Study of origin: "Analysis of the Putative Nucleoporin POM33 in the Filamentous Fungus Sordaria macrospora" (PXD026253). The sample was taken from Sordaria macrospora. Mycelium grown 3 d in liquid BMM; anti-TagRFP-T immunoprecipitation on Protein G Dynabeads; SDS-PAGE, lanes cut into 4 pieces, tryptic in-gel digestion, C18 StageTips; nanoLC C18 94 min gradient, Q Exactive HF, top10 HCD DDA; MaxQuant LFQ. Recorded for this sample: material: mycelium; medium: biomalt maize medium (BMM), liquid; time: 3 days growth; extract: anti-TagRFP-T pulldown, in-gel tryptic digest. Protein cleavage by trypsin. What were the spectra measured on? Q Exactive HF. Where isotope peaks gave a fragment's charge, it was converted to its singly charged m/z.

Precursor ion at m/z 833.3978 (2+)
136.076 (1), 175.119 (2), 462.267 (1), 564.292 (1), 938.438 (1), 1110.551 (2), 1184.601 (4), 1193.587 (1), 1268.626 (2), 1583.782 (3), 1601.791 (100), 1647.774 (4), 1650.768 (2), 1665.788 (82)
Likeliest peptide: [Formyl]-VYTM[Oxidation]GPPREELSSR
Posterior probability: 0.35
Neutral mass: 1664.781 Da
What each peak is: y1 = 175.119, y4 = 462.267, y10++ = 564.292, y10-NH3 = 1110.551, precursor = 1665.788, immonium Y = 136.076